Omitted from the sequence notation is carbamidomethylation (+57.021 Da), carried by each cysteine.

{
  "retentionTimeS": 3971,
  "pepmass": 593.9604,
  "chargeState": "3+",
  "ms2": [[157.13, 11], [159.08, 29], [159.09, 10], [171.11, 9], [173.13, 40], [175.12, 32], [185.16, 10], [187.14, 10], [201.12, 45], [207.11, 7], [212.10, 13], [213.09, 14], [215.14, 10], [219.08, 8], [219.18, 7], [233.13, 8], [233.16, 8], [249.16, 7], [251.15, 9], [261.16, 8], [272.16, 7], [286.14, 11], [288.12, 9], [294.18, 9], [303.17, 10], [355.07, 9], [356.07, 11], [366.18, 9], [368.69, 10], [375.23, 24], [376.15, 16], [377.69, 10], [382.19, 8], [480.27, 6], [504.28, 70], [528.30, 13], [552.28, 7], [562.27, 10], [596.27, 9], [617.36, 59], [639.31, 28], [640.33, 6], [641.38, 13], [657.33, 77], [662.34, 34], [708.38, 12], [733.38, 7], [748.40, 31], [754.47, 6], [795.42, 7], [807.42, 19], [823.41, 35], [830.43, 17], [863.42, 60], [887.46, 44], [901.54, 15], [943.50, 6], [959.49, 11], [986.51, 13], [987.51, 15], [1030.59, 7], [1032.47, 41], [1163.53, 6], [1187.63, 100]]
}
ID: YK[+28.0313]SYSPYDMLESIR, very likely
Calculated monoisotopic mass: 1778.8549 Da; Backbone bonds with an ion: 8 of 13; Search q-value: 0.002; Observed mass: 1778.859 Da; Residues whose order the peaks leave open: Y1-S5, S12-I13
Matched peaks: {"175.12": "y(1)", "303.17": "b(2)-NH3", "368.69": "b(6)-H2O²⁺", "375.23": "y(3)", "376.15": "int(PYD)", "377.69": "b(6)²⁺", "504.28": "y(4)", "552.28": "b(4)-H2O", "562.27": "y(9)²⁺", "617.36": "y(5)", "639.31": "b(5)-H2O", "657.33": "b(5)", "748.40": "y(6)", "863.42": "y(7)", "1032.47": "b(8)"}

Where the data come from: Sample: Homo sapiens. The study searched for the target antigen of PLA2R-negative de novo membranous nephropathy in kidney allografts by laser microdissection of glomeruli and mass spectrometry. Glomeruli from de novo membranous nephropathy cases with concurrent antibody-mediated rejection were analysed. Conditions of this sample: material: kidney allograft glomeruli (laser-microdissected, FFPE). Proteins were proteolysed with trypsin. MS used: Q Exactive.